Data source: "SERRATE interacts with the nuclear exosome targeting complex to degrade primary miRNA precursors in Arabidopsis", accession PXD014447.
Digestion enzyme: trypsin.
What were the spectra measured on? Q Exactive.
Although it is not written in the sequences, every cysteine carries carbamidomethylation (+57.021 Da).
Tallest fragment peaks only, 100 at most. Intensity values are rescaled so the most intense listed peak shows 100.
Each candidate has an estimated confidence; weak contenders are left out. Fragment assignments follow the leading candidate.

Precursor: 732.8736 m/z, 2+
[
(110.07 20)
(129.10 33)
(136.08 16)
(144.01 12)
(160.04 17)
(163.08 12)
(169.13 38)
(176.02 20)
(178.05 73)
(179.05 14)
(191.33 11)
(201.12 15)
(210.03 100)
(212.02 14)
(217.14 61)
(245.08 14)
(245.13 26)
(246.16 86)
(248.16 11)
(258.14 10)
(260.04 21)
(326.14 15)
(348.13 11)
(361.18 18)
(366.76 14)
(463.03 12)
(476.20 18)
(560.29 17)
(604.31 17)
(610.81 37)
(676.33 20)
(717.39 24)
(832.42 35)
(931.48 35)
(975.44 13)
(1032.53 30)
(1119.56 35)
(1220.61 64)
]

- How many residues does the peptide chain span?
  Number of residues: 13.

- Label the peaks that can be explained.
  201.12  internal-TV
217.14  a2
245.13  b2
246.16  y2
361.18  y3
476.20  y4
560.29  y10²⁺
604.31  y5
610.81  y11²⁺
676.33  y12²⁺
717.39  y6
832.42  y7
931.48  y8
1032.53  y9
1119.56  y10
1220.61  y11

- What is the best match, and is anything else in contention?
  {"IMTSTVDIKDDAR": "99%"}

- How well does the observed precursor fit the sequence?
  Calculated m/z 732.8718 implies an error of +2.5 ppm.

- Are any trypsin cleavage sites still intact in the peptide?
  1: after K9.